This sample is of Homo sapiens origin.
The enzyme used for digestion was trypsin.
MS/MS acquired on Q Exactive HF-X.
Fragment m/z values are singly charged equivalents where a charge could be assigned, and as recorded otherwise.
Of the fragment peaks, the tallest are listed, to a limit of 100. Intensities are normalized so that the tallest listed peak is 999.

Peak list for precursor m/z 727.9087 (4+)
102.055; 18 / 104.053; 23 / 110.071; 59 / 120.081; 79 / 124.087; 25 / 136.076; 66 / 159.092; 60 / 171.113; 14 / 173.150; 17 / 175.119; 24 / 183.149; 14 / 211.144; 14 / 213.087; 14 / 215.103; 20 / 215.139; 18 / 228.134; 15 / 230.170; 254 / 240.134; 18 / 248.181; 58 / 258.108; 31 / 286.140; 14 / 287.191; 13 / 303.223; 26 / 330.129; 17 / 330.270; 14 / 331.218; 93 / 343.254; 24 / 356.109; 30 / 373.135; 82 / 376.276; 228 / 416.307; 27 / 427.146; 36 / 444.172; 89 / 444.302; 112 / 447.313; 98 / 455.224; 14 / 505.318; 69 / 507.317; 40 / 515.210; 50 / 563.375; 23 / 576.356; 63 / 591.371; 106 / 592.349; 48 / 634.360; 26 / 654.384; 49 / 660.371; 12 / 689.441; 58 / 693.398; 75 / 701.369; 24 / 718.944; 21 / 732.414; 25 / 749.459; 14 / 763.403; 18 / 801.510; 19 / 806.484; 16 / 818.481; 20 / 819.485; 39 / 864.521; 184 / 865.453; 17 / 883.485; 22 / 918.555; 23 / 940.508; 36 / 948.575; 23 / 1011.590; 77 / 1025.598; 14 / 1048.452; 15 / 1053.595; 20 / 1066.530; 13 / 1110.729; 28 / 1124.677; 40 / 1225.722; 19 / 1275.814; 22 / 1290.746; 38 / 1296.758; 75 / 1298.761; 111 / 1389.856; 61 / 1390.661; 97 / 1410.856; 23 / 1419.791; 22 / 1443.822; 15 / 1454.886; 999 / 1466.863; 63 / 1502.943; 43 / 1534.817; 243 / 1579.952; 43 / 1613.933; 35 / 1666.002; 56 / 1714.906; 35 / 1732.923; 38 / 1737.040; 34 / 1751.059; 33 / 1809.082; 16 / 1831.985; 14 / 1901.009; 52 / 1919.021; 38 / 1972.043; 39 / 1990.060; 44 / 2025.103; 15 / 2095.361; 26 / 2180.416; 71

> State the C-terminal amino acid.
K (lysine).

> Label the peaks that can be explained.
376.276	y1 +K[+229.1629]
505.318	y2 +E
592.349	y3 +S
693.398	y4 +T
806.484	y5 +L
343.254	b1 +[+229.1629]-L
660.371	b3 +WM
1290.746	b7
1419.791	b8 +E
1534.817	b9 +D
1732.923	b11 +PT
1831.985	b12 +V
1919.021	b13 +S
1990.060	b14 +A
1714.906	b11-18
1901.009	b13-18
1972.043	b14-18
102.055	E immonium
104.053	M immonium
159.092	W immonium
230.170	cleaved tag

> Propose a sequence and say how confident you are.
[+229.1629]-LWMAAMK[+229.1629]EDPTVSALLTSEK[+229.1629]
Estimated confidence: 0.99

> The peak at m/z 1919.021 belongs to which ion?
The ion b13 accounts for m/z 1919.021: the first 13 residues (LWMAAMKEDPTVS), charge 1+.

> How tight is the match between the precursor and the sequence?
theoretical_mz=727.9087; error=0.0 ppm.